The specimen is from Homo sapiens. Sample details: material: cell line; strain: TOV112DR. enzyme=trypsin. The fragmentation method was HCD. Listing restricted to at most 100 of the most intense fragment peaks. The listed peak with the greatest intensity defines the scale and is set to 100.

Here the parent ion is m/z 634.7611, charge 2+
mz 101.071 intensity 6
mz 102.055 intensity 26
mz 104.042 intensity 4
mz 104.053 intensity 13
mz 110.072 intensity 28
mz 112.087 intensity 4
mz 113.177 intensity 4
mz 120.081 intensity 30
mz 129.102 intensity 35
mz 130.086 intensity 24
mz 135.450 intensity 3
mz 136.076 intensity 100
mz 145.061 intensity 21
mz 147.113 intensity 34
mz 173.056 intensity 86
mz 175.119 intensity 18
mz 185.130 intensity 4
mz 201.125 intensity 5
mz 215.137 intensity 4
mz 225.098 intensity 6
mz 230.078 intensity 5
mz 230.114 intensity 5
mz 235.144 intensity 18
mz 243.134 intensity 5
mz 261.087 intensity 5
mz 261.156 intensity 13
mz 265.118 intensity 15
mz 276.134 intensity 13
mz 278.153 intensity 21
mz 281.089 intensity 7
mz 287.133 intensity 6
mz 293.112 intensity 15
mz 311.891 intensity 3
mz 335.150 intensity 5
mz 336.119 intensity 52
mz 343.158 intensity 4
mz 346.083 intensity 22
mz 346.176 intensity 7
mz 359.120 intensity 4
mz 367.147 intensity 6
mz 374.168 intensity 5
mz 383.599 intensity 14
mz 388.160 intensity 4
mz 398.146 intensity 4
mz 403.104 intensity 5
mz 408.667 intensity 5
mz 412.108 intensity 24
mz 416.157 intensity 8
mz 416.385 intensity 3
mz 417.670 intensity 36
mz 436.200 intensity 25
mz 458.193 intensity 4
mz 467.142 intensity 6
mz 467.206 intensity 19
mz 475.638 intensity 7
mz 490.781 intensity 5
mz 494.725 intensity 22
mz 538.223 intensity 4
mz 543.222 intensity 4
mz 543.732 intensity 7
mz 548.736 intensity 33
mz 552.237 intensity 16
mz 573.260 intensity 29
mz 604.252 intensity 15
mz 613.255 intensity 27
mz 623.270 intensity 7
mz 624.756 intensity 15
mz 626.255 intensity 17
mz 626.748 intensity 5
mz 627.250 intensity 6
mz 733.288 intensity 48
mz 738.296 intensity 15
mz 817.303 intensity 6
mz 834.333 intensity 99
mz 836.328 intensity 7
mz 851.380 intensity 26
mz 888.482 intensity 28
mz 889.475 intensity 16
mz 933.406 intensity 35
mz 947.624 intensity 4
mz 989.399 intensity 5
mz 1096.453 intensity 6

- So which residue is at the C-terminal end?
  R = arginine.

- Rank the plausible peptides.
  [Carbamyl]-EYVTC[Carbamidomethyl]HTC[Carbamidomethyl]R
Confidence in the match: 99%

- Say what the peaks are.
  y1 at 175.12 | y2 at 335.15 | y3 at 436.20 | y4 at 573.26 | y4^2 at 287.13 | y5 at 733.29 | y5^2 at 367.15 | y6 at 834.33 | y6^2 at 417.67 | y7 at 933.41 | y7^2 at 467.21 | y8^2 at 548.74 | b1 at 173.06 | b2 at 336.12 | y6-NH3 at 817.30 | y6-H2O^2 at 408.67 | a1 at 145.06 | int. VT at 201.13 | imm E at 102.06 | imm H at 110.07 | imm R-NH3 at 112.09 | imm Y at 136.08

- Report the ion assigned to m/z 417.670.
  The ion observed at m/z 417.670 is y6^2. It represents the last 6 residues (TCHTCR), charge 2+.

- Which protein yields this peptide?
  Eukaryotic translation initiation factor 2 subunit 2 (EIF2S2, P20042), residues 277 to 285.